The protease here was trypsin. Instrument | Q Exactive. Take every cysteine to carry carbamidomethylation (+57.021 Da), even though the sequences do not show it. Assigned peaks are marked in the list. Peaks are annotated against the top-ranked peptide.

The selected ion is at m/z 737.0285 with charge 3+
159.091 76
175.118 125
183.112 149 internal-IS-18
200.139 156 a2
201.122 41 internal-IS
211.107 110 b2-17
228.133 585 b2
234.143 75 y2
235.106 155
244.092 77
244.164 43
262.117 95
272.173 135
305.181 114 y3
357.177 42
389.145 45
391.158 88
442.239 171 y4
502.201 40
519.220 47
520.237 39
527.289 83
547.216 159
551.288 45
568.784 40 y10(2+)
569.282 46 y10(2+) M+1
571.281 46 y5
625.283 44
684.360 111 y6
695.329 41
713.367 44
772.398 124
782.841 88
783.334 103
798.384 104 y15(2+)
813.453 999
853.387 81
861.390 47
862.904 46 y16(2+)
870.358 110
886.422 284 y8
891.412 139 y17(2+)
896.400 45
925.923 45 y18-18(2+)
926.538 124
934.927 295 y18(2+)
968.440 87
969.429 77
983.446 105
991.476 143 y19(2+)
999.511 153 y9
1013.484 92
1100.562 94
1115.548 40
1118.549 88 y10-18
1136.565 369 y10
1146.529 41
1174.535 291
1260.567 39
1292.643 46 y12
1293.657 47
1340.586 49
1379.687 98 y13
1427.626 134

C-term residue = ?
Lysine (K)

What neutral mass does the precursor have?
Neutral mass = 3 × (m/z − 1.00728) = 2208.064 Da.

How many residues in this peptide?
It has 21 residues.

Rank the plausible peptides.
INISGEDTSGVHISDLEHASK
Certainty: firm
Not ruled out: none